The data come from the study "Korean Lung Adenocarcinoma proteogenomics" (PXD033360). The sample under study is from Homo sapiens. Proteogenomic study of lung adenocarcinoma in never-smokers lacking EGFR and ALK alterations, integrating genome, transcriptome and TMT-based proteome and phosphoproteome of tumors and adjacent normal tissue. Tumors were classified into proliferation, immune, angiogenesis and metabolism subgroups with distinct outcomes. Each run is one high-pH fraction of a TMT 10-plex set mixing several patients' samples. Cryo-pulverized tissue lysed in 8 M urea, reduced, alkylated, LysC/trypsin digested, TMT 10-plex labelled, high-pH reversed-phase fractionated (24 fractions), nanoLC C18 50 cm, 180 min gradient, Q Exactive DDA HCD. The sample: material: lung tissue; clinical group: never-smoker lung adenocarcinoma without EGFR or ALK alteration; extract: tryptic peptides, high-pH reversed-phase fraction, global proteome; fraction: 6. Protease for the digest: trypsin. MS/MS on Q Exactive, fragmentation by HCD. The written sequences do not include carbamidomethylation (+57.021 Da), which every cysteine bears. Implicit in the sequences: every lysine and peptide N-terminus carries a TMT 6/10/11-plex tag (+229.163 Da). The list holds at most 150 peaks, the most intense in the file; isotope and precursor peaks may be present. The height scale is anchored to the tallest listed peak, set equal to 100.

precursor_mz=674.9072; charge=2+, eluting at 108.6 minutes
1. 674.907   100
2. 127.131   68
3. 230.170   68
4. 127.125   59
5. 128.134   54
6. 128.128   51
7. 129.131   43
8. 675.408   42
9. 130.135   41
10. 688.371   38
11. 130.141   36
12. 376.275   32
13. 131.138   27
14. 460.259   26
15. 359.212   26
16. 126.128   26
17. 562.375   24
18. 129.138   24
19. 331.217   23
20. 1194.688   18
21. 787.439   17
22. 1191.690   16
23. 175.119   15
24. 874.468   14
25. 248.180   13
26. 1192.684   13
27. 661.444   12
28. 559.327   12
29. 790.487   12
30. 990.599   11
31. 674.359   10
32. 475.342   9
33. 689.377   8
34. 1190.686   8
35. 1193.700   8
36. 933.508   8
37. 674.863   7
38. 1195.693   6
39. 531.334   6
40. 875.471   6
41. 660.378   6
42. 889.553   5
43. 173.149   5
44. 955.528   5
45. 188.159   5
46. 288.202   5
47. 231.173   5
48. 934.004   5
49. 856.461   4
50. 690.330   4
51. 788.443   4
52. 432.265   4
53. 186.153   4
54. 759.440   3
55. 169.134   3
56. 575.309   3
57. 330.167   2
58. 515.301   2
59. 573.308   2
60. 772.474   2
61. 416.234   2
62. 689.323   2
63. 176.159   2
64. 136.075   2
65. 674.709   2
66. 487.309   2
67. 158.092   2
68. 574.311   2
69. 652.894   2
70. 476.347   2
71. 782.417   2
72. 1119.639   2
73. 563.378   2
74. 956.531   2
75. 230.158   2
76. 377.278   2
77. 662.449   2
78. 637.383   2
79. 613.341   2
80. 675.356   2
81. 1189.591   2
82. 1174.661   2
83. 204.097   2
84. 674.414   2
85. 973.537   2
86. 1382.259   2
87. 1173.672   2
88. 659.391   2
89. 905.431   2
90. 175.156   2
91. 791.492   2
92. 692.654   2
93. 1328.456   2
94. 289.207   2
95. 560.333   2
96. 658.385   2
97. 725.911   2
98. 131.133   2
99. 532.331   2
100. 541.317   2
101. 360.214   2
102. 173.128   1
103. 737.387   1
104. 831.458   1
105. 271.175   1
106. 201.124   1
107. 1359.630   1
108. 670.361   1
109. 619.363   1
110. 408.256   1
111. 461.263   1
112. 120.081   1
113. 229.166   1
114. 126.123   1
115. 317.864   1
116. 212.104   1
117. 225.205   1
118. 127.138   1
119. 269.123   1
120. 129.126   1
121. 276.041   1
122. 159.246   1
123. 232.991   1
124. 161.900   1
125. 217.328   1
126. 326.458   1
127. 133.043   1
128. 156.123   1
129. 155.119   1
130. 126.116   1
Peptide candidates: {"ETVEVSVK": "near certain, 99%"}
Modified residues: only the fixed ones
Matched intensity: 80%
Bond coverage: 7 of 7
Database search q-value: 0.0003
Source protein: Zinc transporter ZIP10 (SLC39A10, Q9ULF5)
Residues: 158-165
Taxon: Homo sapiens
Measured neutral mass: 1347.800 Da
Peak identities: y_1 +K = 376.275, y_2 +V = 475.342, y_3 +S = 562.375, y_4 +V = 661.444, y_5 +E = 790.487, y_6 +V = 889.553, y_7 +T = 990.599, b_1 +E = 359.212, b_2 +T = 460.259, b_3 +V = 559.327, b_4 +E = 688.371, b_5 +V = 787.439, b_6 +S = 874.468, b_7 +V = 973.537, y_5-H2O = 772.474, b_3-H2O = 541.317, b_4-H2O = 670.361, b_6-H2O = 856.461, b_7-H2O = 955.528, a_1 = 331.217, a_2 = 432.265, a_3 = 531.334, a_4 = 660.378, a_5 = 759.440, precursor++ = 674.907, internal-TV-CO = 173.128, internal-TV = 201.124, internal-TVE = 330.167, whole tag = 230.170, reporter = 126.116, reporter = 126.123, reporter = 126.128, reporter = 127.125, reporter = 127.131, reporter = 127.138, reporter = 128.128, reporter = 128.134, reporter = 129.126, reporter = 129.131, reporter = 129.138, reporter = 130.135, reporter = 130.141, reporter = 131.133, reporter = 131.138, whole tag M+1 = 231.173, b_1 M+1 = 360.214, y_1 M+1 = 377.278, b_2 M+1 = 461.263, y_2 M+1 = 476.347, b_3 M+1 = 560.333, y_3 M+1 = 563.378, y_4 M+1 = 662.449, precursor++ M+1 = 675.408, b_4 M+1 = 689.377, b_5 M+1 = 788.443, y_5 M+1 = 791.492, b_6 M+1 = 875.471, b_7-H2O M+1 = 956.531